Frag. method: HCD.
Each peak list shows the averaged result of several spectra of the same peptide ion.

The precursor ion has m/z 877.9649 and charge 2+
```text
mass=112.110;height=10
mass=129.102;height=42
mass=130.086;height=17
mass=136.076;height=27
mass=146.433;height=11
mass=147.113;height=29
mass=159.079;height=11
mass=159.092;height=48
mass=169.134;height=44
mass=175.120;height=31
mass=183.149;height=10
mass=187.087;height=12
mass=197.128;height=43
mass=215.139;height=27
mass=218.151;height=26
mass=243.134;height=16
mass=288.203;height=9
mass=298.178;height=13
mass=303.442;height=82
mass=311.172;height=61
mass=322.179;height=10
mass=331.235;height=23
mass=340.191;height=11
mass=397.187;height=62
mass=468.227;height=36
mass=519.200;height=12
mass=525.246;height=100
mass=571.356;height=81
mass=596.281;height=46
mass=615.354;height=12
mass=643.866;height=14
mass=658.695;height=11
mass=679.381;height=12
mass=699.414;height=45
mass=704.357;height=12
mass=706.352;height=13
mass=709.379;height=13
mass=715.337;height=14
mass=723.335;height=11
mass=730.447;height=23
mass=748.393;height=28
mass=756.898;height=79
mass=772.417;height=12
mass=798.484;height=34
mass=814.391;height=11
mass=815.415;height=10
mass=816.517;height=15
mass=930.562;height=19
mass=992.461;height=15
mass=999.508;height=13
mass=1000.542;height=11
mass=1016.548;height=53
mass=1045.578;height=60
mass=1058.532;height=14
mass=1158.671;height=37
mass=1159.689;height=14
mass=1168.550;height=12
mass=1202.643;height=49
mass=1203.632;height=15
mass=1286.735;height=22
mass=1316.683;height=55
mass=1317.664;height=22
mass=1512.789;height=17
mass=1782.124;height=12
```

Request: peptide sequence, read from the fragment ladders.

The precursor ion (m/z 877.9649, charge 2+) has a neutral mass of 1753.915 Da.

From a start of water plus a proton (19.018), the y ions read from the C-terminal end:
y1 175.120: +156.102 = R
y2 288.203: +113.083 = L/I
y ion 571.356: +283.153 = an unresolved gap
y ion 699.414: +128.058 = Q
y ion 798.484: +99.070 = V
y ion 1016.548: +218.064 = a gap, perhaps A + M(+15.99), or M + S
y ion 1202.643: +186.095 = W
y ion 1316.683: +114.040 = N
y ion 1512.789: +196.106 = a gap, perhaps P + V
Subtracting the last y ion from MH+: 242.13 = a gap, perhaps E + L/I, or K + N

b series (read from the N-terminus; start 1.007, a proton):
b2 243.134: +242.127 = a gap, perhaps E + L/I, or K + N
b3 340.191: +97.057 = P

b 340.191 plus y 1316.683 differs from the neutral mass plus two protons by 99.06 = V

That gives [gap 242.127]PVNW[gap 218.064]VQ[gap 283.153]LR; these steps do not settle the rest. Mass does not tell L from I, so L stands for either.

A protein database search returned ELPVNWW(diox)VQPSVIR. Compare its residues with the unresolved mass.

242.127 Da is EL, whose residues add up to 242.127.
218.064 Da is W(diox), whose residues add up to 218.069.
283.153 Da is PSV, whose residues add up to 283.153.
Calculated mass 1753.915 Da; observed 1753.915 Da.

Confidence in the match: 98%
Marked peaks:
571.356  y5+
756.898  y12++
311.172  int(PVN)
1316.683  y10+
1016.548  y8+
1202.643  y9+
159.092  Imm-W
699.414  y6+
798.484  y7+
175.120  y1+
748.393  y12-NH3++
215.139  a2+
1512.789  y12+
243.134  b2+
1203.632  y9+ 13C
999.508  y8-NH3+
519.200  int(NWW(diox))
340.191  b3+
814.391  int(PVNWW(diox)V)
322.179  b3-H2O+
288.203  y2+